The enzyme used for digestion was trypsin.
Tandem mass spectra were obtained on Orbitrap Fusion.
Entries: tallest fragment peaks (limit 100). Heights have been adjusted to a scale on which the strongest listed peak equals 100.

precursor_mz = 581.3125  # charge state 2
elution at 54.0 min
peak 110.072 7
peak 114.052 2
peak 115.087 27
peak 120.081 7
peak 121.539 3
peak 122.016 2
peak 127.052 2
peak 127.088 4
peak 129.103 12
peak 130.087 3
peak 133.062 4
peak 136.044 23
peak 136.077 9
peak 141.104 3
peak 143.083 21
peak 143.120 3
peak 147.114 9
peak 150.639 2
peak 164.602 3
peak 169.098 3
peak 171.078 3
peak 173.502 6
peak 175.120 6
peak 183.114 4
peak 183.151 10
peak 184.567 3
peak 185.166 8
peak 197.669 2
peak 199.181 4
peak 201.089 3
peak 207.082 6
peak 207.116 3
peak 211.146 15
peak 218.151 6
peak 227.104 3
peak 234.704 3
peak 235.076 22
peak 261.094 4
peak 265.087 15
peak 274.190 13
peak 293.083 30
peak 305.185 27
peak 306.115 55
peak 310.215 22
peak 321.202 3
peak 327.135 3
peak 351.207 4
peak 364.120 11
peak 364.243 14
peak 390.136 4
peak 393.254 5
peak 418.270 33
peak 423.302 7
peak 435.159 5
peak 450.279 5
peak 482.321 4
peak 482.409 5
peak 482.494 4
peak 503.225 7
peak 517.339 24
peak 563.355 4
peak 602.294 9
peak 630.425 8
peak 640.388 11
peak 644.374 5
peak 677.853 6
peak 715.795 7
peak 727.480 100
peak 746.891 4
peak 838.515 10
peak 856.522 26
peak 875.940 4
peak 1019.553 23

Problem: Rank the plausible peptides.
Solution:
- AAM[Dioxidation]EPIVISAK (very likely)

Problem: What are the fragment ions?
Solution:
ion	m/z
a2	115.09
y1-H2O	129.10
y1-NH3	130.09
b2	143.08
y1	147.11
internal PI-CO	183.15
internal AM[Dioxidation]-CO	207.08
internal PI	211.15
y2	218.15
internal EP	227.10
internal AM[Dioxidation]	235.08
internal M[Dioxidation]E-CO	265.09
internal M[Dioxidation]E	293.08
y3	305.19
b3	306.12
internal PIV	310.22
internal AM[Dioxidation]E	364.12
y7²⁺	364.24
internal M[Dioxidation]EP	390.14
y4	418.27
internal PIVI	423.30
b4	435.16
internal M[Dioxidation]EPI	503.23
y5	517.34
y6	630.43
y7	727.48
y8-H2O	838.52
y8	856.52
y9	1019.55

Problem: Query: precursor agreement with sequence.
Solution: A theoretical m/z of 581.3128 puts the error at -0.6 ppm.